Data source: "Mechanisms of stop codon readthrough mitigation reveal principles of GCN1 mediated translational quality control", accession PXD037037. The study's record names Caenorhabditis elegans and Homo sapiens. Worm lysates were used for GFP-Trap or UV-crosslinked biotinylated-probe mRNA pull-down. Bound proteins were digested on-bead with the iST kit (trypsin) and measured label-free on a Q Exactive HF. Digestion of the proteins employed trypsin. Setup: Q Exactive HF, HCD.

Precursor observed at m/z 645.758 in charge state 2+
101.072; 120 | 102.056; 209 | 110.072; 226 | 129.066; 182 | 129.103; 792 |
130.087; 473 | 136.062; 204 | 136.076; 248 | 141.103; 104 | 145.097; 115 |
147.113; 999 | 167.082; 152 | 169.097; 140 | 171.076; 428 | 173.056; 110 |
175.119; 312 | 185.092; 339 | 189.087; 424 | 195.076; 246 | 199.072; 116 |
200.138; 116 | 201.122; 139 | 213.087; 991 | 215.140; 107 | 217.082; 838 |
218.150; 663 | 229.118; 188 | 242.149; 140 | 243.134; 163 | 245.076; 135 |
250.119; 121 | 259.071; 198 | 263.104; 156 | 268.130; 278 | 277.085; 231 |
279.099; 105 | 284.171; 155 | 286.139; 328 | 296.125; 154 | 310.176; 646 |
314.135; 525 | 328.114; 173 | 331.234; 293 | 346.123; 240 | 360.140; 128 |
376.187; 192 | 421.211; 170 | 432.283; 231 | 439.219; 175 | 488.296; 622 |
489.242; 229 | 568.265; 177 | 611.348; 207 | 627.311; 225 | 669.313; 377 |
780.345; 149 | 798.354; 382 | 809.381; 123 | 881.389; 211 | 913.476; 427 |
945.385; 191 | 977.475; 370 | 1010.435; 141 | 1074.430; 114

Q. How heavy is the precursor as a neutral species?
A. The expression (m/z − 1.00728) × 2 evaluates to 1289.501 Da.

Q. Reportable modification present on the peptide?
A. Yes, it bears oxidation on M4.

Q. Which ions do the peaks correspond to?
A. 147.113: y1 +K, 310.176: y2 +Y, 439.219: y3 +E, 568.265: y4 +E, 669.313: y5 +T, 798.354: y6 +E, 945.385: y7 +M(+15.99), 1074.430: y8 +E, 217.082: b2 +TD, 346.123: b3 +E, 129.103: y1-18, 130.087: y1-17, 421.211: y3-18, 780.345: y6-18, 881.389: y7-64, 1010.435: y8-64, 199.072: b2-18, 328.114: b3-18, 189.087: a2, 360.140: internal ETE, 102.056: immonium E, 136.076: immonium Y

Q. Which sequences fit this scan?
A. TDEM(+15.99)ETEEYK - 0.99

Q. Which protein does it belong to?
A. Pescadillo homolog (lpd-7, Q95Y89, Caenorhabditis elegans), residues 256 to 265.

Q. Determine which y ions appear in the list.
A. y1, y2, y3, y4, y5, y6, y7 and y8.

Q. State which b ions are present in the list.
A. b2 and b3.